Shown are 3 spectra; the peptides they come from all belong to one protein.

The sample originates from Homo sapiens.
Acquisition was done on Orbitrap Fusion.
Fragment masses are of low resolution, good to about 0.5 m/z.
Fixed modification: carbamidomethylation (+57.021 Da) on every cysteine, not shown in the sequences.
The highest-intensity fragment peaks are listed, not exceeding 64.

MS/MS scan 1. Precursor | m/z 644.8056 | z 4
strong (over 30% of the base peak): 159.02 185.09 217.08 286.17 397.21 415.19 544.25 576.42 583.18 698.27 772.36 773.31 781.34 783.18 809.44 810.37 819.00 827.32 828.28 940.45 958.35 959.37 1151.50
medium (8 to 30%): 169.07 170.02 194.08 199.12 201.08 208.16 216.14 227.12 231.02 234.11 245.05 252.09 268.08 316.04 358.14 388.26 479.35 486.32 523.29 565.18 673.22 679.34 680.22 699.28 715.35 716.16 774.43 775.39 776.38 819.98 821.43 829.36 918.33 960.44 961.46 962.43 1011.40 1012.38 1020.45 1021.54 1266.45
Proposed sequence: K[+8.0142]DDTDDEIAK[+8.0142]YDGK[+8.0142]WEVEEMK[+8.0142]
ID confidence: secure, 99%
Fragment ions:
159.02 imm. W
208.16 y3 2+
234.11 b2-H2O
252.09 b2
268.08 y2-H2O
286.17 y2
397.21 y3-H2O
415.19 y3
544.25 y4
565.18 b5-H2O or b10-H2O 2+
576.42 y9 2+
583.18 b5
680.22 b6-H2O
698.27 b6
699.28 b6 isotope
715.35 y11 2+
772.36 y6
773.31 y6 isotope
783.18 y12 2+
819.00 y13 2+
827.32 b7
828.28 b7 isotope
940.45 b8 or y15 2+
958.35 y7
959.37 y7 isotope
1011.40 b9
1151.50 y9
1266.45 y10

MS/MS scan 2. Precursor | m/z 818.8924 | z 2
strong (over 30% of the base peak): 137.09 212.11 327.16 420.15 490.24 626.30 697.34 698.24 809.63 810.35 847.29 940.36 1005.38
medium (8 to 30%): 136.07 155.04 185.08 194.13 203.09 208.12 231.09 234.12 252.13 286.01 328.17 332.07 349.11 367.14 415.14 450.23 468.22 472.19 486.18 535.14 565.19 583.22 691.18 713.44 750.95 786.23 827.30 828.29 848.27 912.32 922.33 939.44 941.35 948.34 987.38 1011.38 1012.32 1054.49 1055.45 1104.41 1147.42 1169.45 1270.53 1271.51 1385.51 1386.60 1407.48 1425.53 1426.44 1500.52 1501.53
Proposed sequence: K[+8.0142]DDTDDEIAK[+8.0142]YDGK[+8.0142]
ID confidence: secure, 99%
Fragment ions:
136.07 imm. Y
137.09 y1-H2O
155.04 y1
194.13 y2-H2O
212.11 y2
234.12 b2-H2O
252.13 b2
327.16 y3
349.11 b3-H2O
367.14 b3
450.23 b4-H2O
468.22 b4
472.19 y4-H2O
490.24 y4
565.19 b5-H2O
583.22 b5
626.30 y5
697.34 y6
713.44 b12 2+
750.95 y13 2+
809.63 prec-H2O 2+
827.30 b7
912.32 a8
922.33 b8-H2O
939.44 y8
940.36 b8
941.35 b8 isotope
1011.38 b9
1012.32 b9 isotope
1054.49 y9
1055.45 y9 isotope
1147.42 b10
1169.45 y10
1270.53 y11
1271.51 y11 isotope
1385.51 y12
1386.60 y12 isotope
1425.53 b12
1426.44 b12 isotope
1500.52 y13
1501.53 y13 isotope

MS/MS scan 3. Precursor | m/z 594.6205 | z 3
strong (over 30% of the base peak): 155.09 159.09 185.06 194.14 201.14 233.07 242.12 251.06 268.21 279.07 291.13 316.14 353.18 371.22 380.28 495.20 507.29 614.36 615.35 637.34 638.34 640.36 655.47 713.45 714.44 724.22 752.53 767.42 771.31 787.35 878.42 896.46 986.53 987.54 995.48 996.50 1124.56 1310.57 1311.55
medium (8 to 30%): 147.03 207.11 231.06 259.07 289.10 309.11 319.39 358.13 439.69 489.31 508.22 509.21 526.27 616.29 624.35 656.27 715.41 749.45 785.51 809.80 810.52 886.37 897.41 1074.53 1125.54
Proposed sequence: YDGK[+8.0142]WEVEEMK[+8.0142]ESK[+8.0142]
ID confidence: secure, 99%
Fragment ions:
155.09 y1
159.09 imm. W
242.12 y2
251.06 a2
279.07 b2
371.22 y3
439.69 y7-H2O 2+
489.31 y4-H2O or y8-H2O 2+
507.29 y4
638.34 y5
724.22 y11 2+
749.45 y6-H2O
752.53 y12 2+
767.42 y6
771.31 b12 2+
787.35 b6
809.80 y13 2+
886.37 b7
896.46 y7
897.41 y7 isotope
995.48 y8
996.50 y8 isotope
1124.56 y9
1125.54 y9 isotope
1310.57 y10
1311.55 y10 isotope

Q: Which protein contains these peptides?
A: Calnexin (CANX, P27824).

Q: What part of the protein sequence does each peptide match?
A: KDDTDDEIAKYDGK (90-103), KDDTDDEIAKYDGKWEVEEMK (90-110), YDGKWEVEEMKESK (100-113).

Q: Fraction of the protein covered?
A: 24 of 592 residues, which is 4%.